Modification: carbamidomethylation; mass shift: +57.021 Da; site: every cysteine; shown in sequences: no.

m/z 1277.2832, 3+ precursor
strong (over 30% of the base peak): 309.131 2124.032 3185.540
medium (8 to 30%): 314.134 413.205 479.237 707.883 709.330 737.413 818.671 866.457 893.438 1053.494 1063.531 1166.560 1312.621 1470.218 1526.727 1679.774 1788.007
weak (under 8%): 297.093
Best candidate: [+43.0058]-GHALGETLACLPSEVQPGPSFLSQEEWESLFSRK 40%
Precursor neutral mass: 3828.828 Da
What each peak is: b3 (309.131), int. PSE (314.134), int. PSEV (413.205), b5 (479.237), b7 (709.330), y7 (866.457), b9 (893.438), b10 (1053.494), b11 (1166.560), y18 (2124.032)

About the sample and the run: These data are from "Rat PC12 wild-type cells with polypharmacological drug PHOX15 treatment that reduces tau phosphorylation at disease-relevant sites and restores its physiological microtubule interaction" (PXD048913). The sample originates from Rattus norvegicus. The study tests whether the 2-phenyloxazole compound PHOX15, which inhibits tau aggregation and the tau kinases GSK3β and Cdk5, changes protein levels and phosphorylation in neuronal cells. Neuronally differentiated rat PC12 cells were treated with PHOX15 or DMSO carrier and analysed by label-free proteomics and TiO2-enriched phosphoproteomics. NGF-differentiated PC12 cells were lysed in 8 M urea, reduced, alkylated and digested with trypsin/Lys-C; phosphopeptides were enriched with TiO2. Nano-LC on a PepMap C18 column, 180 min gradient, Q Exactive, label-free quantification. The protease here was trypsin. The mass spectrometer was Q Exactive.